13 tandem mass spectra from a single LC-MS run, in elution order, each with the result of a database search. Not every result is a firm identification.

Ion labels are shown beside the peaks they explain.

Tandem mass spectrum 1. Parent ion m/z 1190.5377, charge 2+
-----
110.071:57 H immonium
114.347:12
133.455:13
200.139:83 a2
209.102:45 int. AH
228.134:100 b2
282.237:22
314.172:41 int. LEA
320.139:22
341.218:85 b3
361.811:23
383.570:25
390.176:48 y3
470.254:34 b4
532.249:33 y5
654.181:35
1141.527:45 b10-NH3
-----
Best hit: NLLEALNDQM[Oxidation]NHEYFAAHAY
Conf.: fairly high, 90%
Competing matches: none

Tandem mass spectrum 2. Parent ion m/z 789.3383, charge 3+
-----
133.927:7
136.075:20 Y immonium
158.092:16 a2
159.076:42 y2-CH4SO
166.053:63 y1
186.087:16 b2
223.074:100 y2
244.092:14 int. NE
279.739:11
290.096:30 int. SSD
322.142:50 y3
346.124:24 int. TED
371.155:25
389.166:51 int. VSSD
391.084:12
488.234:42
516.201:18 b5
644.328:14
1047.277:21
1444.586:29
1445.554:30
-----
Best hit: NASNESFGYTEDEIVSSDVVGM[Oxidation]
Conf.: low, 60%
Competing matches: none

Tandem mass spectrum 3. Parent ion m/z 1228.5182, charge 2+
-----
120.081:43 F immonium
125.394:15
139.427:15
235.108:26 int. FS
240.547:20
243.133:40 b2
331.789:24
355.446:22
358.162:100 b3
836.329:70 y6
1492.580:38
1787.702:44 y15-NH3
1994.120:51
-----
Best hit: LEDFFSSQSTTFTEHEDC[Carbamidomethyl]LY
Conf.: low, 60%
Competing matches: none

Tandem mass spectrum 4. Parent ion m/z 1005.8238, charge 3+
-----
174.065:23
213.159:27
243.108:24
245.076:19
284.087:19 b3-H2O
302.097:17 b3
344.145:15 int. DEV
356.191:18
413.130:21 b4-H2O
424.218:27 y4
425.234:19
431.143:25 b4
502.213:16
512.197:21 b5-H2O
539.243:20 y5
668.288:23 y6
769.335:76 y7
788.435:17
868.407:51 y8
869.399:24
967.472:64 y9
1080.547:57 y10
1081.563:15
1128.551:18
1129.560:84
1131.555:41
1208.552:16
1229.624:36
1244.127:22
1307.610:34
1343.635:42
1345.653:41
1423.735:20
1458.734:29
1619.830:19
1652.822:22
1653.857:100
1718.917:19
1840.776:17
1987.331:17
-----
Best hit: EGDEVVGLDVAHANSVDEVLVVTEN[Deamidated]GYGK
Conf.: fairly high, 90%
Competing matches: none

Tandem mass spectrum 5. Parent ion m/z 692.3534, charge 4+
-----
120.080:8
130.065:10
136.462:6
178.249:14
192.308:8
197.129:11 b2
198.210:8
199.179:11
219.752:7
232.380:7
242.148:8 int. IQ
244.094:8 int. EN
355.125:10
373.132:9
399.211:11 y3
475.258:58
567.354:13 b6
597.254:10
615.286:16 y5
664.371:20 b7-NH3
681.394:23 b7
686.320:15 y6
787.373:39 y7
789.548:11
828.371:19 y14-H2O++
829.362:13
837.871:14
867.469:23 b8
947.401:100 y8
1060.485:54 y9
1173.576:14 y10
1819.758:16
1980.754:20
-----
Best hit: PVLTGVNWLIQENELIC[Carbamidomethyl]TATDSHR
Conf.: fairly high, 90%
Competing matches: none

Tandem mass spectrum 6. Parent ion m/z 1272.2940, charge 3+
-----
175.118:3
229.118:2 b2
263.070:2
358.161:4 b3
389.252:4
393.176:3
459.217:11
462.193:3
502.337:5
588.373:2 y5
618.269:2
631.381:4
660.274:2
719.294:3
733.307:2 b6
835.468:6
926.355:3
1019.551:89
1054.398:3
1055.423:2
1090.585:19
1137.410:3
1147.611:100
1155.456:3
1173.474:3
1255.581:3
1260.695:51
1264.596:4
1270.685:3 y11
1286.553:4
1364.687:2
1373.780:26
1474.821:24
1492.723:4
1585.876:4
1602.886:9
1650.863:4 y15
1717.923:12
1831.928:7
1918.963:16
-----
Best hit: IDEIM[Oxidation]DVLESNANSEVFELHGSVIDEPVEIQSIK
Conf.: low, 60%
Competing matches: none

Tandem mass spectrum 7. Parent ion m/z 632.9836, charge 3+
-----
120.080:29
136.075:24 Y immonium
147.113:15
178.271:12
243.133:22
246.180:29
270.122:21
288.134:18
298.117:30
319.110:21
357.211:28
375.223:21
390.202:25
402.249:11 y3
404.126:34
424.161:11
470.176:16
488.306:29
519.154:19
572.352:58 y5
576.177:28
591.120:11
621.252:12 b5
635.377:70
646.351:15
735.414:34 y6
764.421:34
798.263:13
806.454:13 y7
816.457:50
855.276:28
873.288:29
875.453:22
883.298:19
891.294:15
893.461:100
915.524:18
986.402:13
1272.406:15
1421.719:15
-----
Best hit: YDNLDIIEDAYGINLR
Conf.: fairly high, 90%
Competing matches: none

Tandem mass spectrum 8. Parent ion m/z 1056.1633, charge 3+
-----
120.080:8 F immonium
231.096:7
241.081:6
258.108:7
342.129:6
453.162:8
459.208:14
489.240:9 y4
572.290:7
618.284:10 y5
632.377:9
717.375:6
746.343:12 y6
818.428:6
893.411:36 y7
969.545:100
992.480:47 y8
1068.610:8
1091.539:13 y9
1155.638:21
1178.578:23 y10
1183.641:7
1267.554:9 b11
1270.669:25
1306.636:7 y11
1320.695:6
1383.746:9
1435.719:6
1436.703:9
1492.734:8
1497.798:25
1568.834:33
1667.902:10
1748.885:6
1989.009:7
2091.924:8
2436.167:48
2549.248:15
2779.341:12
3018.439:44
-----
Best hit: YGLTEMEVTNEVFESEQSVVFQEAENR isolated at M+2
Conf.: fairly high, 90%
Competing matches: none

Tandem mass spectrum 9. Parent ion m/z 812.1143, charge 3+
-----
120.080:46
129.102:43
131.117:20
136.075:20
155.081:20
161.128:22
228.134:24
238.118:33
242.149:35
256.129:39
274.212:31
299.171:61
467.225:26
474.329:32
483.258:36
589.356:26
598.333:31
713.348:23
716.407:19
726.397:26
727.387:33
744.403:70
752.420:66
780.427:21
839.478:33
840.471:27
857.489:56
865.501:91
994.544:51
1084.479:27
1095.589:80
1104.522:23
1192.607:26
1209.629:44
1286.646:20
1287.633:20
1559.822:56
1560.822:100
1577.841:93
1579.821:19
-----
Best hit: no confident match

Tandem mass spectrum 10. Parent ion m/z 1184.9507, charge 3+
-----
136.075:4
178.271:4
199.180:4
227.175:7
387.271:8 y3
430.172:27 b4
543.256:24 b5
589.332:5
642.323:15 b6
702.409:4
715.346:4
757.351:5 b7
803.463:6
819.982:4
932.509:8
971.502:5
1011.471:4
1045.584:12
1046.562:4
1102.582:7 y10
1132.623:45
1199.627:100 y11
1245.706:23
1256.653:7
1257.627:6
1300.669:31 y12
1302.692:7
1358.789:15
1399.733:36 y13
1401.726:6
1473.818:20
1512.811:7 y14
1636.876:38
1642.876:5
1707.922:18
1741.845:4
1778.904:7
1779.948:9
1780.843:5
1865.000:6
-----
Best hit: FN[Ammonia-loss]GQLVDLTKPLETDGSIEIVTPGSEEALEVLR
Conf.: very low, 30%
Competing matches: FNGQ[Ammonia-loss]LVDLTKPLETDGSIEIVTPGSEEALEVLR - very low, 10%
These differ only in where the modification sits.

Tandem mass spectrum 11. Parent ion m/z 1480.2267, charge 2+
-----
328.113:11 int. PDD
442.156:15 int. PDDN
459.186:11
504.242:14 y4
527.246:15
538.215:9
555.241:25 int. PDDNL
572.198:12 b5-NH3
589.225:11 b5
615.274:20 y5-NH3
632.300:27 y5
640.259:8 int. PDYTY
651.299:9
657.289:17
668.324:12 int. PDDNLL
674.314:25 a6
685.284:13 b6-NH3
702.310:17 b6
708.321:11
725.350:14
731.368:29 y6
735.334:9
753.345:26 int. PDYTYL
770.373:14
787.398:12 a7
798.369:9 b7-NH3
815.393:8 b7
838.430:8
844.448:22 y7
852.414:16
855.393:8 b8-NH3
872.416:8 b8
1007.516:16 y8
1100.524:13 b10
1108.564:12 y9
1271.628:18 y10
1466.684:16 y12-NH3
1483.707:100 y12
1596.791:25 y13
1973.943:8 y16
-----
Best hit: FPDDNLLGIDYVIPDYTYLVQNQDK isolated at M+1
Conf.: high, 99%
Competing matches: none

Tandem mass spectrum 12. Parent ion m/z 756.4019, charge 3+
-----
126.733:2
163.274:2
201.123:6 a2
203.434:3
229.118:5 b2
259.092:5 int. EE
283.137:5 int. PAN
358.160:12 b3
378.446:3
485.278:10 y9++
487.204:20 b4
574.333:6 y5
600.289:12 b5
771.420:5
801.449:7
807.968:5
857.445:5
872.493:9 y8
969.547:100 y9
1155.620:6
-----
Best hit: [Formyl]-SIEEIVANLDSVPANIQTAVR
Conf.: low, 40%
Competing matches: none

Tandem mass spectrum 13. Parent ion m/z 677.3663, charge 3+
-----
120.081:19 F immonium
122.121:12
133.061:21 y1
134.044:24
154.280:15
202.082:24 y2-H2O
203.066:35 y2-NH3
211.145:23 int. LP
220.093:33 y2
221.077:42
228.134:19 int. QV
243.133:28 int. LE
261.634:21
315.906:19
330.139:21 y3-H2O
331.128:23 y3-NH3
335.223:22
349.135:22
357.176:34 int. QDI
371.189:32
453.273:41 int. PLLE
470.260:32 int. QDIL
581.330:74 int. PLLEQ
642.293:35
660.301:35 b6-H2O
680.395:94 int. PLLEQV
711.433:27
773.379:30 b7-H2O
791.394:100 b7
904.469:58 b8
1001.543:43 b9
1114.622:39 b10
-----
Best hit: ISSFQDILPLLEQVVQSN
Conf.: fairly high, 90%
Competing matches: none

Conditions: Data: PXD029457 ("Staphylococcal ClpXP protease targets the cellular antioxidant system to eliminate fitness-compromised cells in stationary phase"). The analysed material came from Staphylococcus aureus. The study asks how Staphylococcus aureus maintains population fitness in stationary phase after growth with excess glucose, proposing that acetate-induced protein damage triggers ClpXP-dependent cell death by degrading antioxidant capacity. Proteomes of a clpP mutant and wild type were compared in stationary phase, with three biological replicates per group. Digestion protease: trypsin. The experiment used Orbitrap Fusion Lumos as its mass spectrometer.